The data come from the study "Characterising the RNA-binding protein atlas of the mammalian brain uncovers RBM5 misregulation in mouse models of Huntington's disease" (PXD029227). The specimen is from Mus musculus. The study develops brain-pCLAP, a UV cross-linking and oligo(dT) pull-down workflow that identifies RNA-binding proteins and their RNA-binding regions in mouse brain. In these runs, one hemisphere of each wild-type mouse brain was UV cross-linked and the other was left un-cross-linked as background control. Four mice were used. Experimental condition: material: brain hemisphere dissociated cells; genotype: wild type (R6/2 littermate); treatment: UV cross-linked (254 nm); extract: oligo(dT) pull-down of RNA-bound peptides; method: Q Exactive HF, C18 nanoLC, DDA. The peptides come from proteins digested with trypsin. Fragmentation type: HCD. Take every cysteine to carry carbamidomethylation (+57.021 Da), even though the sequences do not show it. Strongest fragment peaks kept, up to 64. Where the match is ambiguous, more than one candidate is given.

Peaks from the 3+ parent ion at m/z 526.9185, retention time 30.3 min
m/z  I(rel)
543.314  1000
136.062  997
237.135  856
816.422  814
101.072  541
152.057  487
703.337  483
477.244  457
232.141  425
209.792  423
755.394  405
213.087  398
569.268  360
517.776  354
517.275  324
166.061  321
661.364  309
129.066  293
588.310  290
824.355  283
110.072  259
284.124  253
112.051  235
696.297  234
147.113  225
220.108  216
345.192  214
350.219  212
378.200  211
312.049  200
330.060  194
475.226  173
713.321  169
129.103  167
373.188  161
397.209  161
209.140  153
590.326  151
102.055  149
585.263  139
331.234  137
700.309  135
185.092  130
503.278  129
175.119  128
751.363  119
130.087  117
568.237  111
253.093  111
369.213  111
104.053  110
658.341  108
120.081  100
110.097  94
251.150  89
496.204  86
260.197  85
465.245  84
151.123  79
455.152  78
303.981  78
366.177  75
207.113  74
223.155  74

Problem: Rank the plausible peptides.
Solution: GALDHSDQPDPDAIK, 0.99

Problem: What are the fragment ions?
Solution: 543.314 (y5), 101.072 (a2), 755.394 (y7), 129.066 (b2), 824.355 (b8), 110.072 (imm(H)), 284.124 (internal-PDA), 696.297 (b7), 147.113 (y1), 378.200 (y7 2+), 129.103 (y1-H2O), 397.209 (internal-PDAI), 331.234 (y3), 130.087 (y1-NH3), 658.341 (y6), 496.204 (internal-PDPDA), 260.197 (y2), 455.152 (internal-DHSD), 366.177 (internal-LDH)

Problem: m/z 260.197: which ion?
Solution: At m/z 260.197 the ion is y2, which denotes the last 2 residues (IK), charge 1+.

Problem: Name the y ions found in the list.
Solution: y1, y2, y3, y5, y6 and y7.